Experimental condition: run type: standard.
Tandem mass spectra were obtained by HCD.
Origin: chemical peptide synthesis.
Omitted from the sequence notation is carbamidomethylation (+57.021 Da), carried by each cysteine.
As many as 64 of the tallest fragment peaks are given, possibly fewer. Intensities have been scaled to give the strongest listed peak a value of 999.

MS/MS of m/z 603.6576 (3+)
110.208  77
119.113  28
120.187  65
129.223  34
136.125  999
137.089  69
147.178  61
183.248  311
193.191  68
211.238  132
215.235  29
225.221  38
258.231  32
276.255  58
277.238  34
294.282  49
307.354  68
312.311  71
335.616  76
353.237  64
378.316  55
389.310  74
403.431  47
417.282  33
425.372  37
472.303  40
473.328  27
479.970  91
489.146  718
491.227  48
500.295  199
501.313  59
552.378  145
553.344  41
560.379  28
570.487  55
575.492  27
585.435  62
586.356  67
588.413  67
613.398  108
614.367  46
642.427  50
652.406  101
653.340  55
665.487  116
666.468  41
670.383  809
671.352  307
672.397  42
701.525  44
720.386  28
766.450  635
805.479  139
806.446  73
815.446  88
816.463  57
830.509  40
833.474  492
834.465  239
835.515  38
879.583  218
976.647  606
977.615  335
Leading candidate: HSQFLGYPITLYLEK
How sure: low
Measured neutral mass: 1807.951 Da
Fragment matches:
110.208  77 [?]
119.113  28 [?]
120.187  65 [?]
129.223  34 [?]
136.125  999 [?]
137.089  69 [?]
147.178  61 [?]
183.248  311 [?]
193.191  68 [?]
211.238  132 [?]
215.235  29 [?]
225.221  38 [?]
258.231  32 [?]
276.255  58 [?]
277.238  34 [?]
294.282  49 [?]
307.354  68 [?]
312.311  71 [?]
335.616  76 [?]
353.237  64 [?]
378.316  55 [?]
389.310  74 [?]
403.431  47 [?]
417.282  33 [?]
425.372  37 [?]
472.303  40 [?]
473.328  27 [?]
479.970  91 [?]
489.146  718 [?]
491.227  48 [?]
500.295  199 [?]
501.313  59 [?]
552.378  145 [?]
553.344  41 [?]
560.379  28 [?]
570.487  55 [?]
575.492  27 [?]
585.435  62 [?]
586.356  67 [?]
588.413  67 [?]
613.398  108 [?]
614.367  46 [?]
642.427  50 [?]
652.406  101 [?]
653.340  55 [?]
665.487  116 [?]
666.468  41 [?]
670.383  809 [?]
671.352  307 [?]
672.397  42 [?]
701.525  44 [?]
720.386  28 [y12-NH3++]
766.450  635 [y6]
805.479  139 [?]
806.446  73 [?]
815.446  88 [?]
816.463  57 [?]
830.509  40 [?]
833.474  492 [?]
834.465  239 [?]
835.515  38 [?]
879.583  218 [?]
976.647  606 [?]
977.615  335 [?]